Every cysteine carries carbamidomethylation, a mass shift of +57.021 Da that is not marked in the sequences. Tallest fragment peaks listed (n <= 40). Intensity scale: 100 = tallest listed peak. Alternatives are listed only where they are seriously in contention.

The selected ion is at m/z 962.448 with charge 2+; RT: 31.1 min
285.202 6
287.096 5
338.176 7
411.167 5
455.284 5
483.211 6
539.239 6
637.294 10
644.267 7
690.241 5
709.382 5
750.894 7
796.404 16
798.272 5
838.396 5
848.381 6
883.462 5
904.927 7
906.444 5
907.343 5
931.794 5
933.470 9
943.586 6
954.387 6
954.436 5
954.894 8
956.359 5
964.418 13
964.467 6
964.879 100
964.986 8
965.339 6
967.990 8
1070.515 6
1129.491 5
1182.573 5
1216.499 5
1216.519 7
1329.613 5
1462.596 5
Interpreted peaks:
338.176 y2
287.096 b3
483.211 b5
709.382 b7
933.470 b9
Peptide call: DGNPVLLSHHNVMGDYR [moderate]
Precursor neutral mass: 1922.881 Da

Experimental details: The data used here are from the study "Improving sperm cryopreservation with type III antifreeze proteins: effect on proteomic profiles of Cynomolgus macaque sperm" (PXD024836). Recorded for this sample: organism: Macaca fascicularis; material: sperm. The proteins were cleaved with trypsin. MS/MS acquired on timsTOF Pro.